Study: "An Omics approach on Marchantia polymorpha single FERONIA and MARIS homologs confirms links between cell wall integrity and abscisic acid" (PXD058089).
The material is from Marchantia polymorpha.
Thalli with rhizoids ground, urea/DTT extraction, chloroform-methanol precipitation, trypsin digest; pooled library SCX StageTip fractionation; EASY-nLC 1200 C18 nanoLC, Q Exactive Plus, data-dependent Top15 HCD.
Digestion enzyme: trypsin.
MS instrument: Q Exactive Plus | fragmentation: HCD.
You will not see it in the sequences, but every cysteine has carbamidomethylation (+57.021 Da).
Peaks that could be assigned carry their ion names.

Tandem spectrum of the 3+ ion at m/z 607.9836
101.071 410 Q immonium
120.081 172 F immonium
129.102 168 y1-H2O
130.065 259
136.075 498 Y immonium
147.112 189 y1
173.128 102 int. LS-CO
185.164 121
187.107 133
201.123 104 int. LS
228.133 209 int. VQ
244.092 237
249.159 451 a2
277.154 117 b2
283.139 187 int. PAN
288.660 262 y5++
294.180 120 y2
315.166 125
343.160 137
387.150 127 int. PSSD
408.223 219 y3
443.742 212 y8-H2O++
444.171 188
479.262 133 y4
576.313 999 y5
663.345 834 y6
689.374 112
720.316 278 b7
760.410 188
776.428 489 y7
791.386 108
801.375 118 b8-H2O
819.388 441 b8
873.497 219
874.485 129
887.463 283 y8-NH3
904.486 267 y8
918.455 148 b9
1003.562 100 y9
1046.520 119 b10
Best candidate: LYGPSSDVVQLSPANFK (99%)
Modifications: none | Precursor mass error: -1.0 ppm | Cleavages seen: 11 of 16 | Observed mass: 1820.929 Da | Peptide ends: one end was not made by the enzyme | Order not shown by the fragments: L1-Y2, G3-D7